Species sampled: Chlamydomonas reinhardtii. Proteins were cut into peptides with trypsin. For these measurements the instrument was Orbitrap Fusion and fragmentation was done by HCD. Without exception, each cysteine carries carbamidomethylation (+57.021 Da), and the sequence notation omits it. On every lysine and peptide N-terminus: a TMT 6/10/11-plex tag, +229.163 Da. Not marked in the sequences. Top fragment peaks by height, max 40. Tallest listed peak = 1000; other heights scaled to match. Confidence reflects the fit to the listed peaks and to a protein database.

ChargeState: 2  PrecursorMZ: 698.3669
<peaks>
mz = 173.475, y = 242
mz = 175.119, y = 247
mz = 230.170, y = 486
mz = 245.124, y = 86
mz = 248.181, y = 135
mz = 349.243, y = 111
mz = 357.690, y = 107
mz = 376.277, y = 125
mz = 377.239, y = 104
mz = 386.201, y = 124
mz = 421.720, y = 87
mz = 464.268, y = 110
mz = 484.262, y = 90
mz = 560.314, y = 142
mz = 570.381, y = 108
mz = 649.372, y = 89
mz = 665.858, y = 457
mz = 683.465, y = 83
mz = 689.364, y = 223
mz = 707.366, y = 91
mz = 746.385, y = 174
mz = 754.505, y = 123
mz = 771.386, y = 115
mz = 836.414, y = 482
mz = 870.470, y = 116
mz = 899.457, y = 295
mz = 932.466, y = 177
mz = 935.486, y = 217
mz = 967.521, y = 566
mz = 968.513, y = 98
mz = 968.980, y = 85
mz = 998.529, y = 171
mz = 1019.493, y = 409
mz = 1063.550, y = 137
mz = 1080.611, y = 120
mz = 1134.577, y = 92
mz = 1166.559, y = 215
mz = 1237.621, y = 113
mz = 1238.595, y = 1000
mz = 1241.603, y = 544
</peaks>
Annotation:
m/z 175.12: y1
m/z 560.31: y5
m/z 689.36: y6
m/z 746.39: y7
m/z 932.47: y8
m/z 1019.49: y9
m/z 377.24: b1
m/z 464.27: b2
m/z 707.37: b4
m/z 836.41: b5
m/z 935.49: b6
m/z 1063.55: b7
m/z 1134.58: b8
m/z 245.12: y2-NH3
m/z 349.24: a1
m/z 386.20: VQAS internal
m/z 230.17: whole tag
Assignment: FSWGEVQASR
Estimated confidence: secure, 99%
Monoisotopic mass: 1394.7146 Da
Share of listed intensity explained: 40%
Cleavages seen: 9 of 9
From protein: Peptidase M14 domain-containing protein (CHLRE_06g309450v5, A0A2K3DRJ1)
Organism: Chlamydomonas reinhardtii
Precursor neutral mass: 1394.719 Da
Stretches of unproven order: none